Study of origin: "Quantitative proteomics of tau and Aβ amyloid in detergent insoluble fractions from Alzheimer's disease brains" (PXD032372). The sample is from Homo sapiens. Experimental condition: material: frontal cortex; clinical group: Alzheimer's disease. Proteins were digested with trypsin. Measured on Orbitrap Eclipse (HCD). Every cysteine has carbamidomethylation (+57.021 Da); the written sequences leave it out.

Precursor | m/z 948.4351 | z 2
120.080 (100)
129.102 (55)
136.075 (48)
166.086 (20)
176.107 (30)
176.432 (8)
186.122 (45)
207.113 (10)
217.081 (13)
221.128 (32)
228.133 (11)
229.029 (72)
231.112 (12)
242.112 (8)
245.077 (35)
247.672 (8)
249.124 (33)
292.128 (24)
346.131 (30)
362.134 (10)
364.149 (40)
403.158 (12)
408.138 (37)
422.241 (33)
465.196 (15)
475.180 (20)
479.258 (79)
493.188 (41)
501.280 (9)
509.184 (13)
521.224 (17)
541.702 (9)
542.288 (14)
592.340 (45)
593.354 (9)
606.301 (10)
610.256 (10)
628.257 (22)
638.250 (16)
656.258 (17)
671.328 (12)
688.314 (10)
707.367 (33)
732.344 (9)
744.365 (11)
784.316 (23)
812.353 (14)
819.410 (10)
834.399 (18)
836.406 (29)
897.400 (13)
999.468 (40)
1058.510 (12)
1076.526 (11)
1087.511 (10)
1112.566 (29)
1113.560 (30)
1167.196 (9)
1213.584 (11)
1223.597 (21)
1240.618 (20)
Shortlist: {"FTDEYQLYEDIGKGAF": "99%"}
Theoretical neutral mass: 1894.8625 Da | Precursor error: -3.6 ppm | Share of listed intensity explained: 69% | Source protein: Calcium/calmodulin-dependent protein kinase type II subunit beta (CAMK2B, Q13554) | Residues: 10-25 | Species: Homo sapiens | Peptide ends: one end was not made by the enzyme
Fragment annotation: imm. F 120.080 | imm. Y 136.075 | y(1) 166.086 | int GK 186.122 | int TD 217.081 | a(2) 221.128 | b(2)-H2O 231.112 | int DE 245.077 | b(2) 249.124 | int YQ 292.128 | b(3) 364.149 | int DEY 408.138 | y(4) 422.241 | a(4) 465.196 | b(4)-H2O 475.180 | y(5) 479.258 | b(4) 493.188 | int TDEY 509.184 | int LYED 521.224 | y(6) 592.340 | a(5) 628.257 | b(5)-H2O 638.250 | b(5) 656.258 | y(7) 707.367 | b(6) 784.316 | y(8) 836.406 | b(7) 897.400 | y(9) 999.468 | y(10) 1112.566 | y(10) isotope 1113.560 | y(11)-NH3 1223.597 | y(11) 1240.618